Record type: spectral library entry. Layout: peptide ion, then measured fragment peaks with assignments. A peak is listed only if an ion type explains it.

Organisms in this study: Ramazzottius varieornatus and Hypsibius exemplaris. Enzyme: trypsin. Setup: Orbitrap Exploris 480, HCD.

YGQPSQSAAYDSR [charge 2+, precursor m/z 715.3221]
```text
(1266.567,279) = y12
(1081.491,10000) = y10
(1063.490,278) = y10-H2O
(984.436,1621) = y9
(897.399,859) = y8
(880.377,275) = y8-NH3
(769.347,2207) = y7
(682.316,879) = y6
(611.278,822) = y5
(596.273,768) = y11-H2O^2
(541.250,2202) = y10^2
(540.246,508) = y4
(532.737,137) = y10-NH3^2
(515.221,109) = b5-H2O
(471.218,140) = internal PSQSA
(440.197,116) = y8-H2O^2
(400.185,123) = internal PSQS
(377.177,354) = y3
(349.151,1454) = b3
(332.122,181) = b3-NH3
(321.155,513) = a3
(313.152,444) = internal QPS
(295.141,360) = internal QPS-H2O
(262.151,2937) = y2
(221.092,955) = b2
(216.098,176) = internal SQ
(193.098,328) = a2
(186.088,210) = internal GQ
(185.093,337) = internal PS
(175.119,252) = y1
(157.097,279) = internal PS-CO
```
Assignment confidence: 0.99

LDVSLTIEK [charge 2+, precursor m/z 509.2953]
```text
(904.495,7256) = y8
(789.475,8091) = y7
(690.404,10000) = y6
(603.368,2542) = y5
(490.291,3040) = y4
(389.241,1835) = y3
(328.188,1428) = b3
(276.155,2412) = y2
(229.119,6880) = b2
(201.124,7393) = a2
(187.107,1107) = internal VS
(147.113,1255) = y1
```
Assignment confidence: 0.99

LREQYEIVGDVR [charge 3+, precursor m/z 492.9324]
```text
(932.490,2269) = b7
(819.400,7324) = b6
(802.382,518) = b6-NH3
(791.406,1152) = a6
(787.427,662) = y7
(690.358,2615) = b5
(662.360,985) = a5
(658.389,2729) = y6
(545.303,4890) = y5
(527.296,2991) = b4
(446.237,4661) = y4
(410.204,699) = b6^2
(399.233,327) = b3
(345.682,437) = b5^2
(293.116,684) = internal YE
(274.188,10000) = y2
(273.158,558) = y5^2
(270.192,417) = b2
(264.152,510) = b4^2
(253.165,674) = b2-NH3
(191.119,553) = b3-H2O^2
(175.119,1078) = y1
```
Assignment confidence: 0.99

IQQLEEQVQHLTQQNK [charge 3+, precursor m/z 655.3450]
```text
(1481.734,1230) = y12
(1352.692,1783) = y11
(1206.622,1177) = y10-NH3
(1095.587,1902) = y9
(996.530,2937) = y8
(979.499,2170) = y8-NH3
(917.457,2507) = y15-NH3^2
(868.463,4275) = y7
(861.941,3687) = y14^2
(853.432,7446) = y14-NH3^2
(852.937,3286) = y14-H2O^2
(797.914,5298) = y13^2
(789.405,1087) = y13-NH3^2
(741.372,4053) = b6
(731.403,2180) = y6
(676.849,3103) = y11^2
(618.324,3533) = y5
(612.322,2356) = y10^2
(517.273,1565) = y4
(489.762,1074) = y8-H2O^2
(389.213,1094) = y3
(372.187,1558) = y3-NH3
(370.209,2642) = b3
(353.183,1362) = b3-NH3
(261.156,3350) = y2
(257.124,1813) = internal QQ
(244.130,978) = y2-NH3
(242.150,10000) = b2
(225.123,3696) = b2-NH3
(215.139,1168) = internal LT
(214.155,2491) = a2
(197.128,2141) = internal LT-H2O
```
Assignment confidence: 0.99